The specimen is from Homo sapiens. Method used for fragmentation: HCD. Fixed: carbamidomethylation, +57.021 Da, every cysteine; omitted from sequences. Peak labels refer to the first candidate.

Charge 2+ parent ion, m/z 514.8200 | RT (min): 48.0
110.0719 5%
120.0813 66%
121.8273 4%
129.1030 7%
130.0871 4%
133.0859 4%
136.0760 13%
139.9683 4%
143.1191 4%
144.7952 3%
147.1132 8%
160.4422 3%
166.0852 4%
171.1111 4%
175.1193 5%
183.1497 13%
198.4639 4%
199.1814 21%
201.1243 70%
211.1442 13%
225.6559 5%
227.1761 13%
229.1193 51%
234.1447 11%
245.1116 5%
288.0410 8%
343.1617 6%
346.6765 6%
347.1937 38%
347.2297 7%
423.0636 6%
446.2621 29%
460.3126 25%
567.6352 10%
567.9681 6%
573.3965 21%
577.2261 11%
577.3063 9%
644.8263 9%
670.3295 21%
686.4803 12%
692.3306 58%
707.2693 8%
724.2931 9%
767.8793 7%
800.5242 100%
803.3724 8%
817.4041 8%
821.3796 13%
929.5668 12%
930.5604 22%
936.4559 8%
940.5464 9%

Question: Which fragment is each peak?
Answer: [(147.1132, "y1"), (234.1447, "y2"), (347.2297, "y3"), (460.3126, "y4"), (573.3965, "y5"), (686.4803, "y6"), (800.5242, "y7"), (929.5668, "y8"), (229.1193, "b2"), (343.1617, "b3"), (129.1030, "y1-H2O"), (130.0871, "y1-NH3"), (201.1243, "a2")]

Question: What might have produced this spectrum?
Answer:
* VENLLLLSK (prob. 90%)

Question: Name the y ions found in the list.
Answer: y1, y2, y3, y4, y5, y6, y7 and y8.